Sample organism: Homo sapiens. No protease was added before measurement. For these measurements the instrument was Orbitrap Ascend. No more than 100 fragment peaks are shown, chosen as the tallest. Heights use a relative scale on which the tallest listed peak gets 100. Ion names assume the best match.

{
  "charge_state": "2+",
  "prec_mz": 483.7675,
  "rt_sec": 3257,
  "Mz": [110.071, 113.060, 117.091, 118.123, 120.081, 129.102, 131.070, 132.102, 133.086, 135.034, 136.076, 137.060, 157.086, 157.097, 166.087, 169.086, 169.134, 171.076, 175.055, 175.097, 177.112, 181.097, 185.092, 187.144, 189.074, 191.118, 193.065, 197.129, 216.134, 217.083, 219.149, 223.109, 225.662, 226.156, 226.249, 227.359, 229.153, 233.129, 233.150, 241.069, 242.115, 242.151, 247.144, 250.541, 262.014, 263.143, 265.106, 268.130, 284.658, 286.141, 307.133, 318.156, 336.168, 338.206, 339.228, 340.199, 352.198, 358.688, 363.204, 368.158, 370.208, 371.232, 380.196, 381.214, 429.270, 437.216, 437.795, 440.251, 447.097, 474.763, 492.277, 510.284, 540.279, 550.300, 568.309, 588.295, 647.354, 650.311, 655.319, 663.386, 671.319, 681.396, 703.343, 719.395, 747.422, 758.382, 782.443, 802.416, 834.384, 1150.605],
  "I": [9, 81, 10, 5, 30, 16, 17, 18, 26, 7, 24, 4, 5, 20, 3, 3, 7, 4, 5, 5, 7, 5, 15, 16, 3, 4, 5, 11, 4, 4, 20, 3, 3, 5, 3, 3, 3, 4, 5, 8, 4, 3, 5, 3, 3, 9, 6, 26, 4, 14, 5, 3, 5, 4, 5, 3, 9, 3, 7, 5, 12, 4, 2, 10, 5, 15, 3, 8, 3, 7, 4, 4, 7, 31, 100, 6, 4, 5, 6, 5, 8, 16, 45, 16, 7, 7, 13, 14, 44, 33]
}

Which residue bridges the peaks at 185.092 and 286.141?
Subtraction gives 101.049, which matches the residue mass of threonine (T) (101.048).

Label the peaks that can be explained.
- y1, 132.102
- y2, 233.150
- y3, 370.208
- y5, 568.309
- y5^2+, 284.658
- y6, 681.396
- y7, 782.443
- y8^2+, 440.251
- b2, 185.092
- b3, 286.141
- y3-18, 352.198
- y5-18, 550.300
- y6-18, 663.386
- b3-18, 268.130
- b4-18, 381.214
- b7-18^2+, 358.688
- a2, 157.097
- precursor-18^2+, 474.763
- int PTH-18, 318.156
- int PTH, 336.168
- int PTHT, 437.216
- int PTIPTH, 647.354
- imm. H, 110.071

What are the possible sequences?
SPTIPTHTL (almost certain, 99%)

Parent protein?
Probable maltase-glucoamylase 2 (MGAM2, Q2M2H8), residues 2296 to 2304.

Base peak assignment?
m/z 568.309 is y5: the last 5 residues (PTHTL), charge 1+.

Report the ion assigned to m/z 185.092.
m/z 185.092 is assigned as b2, that is, the first 2 residues (SP), charge 1+.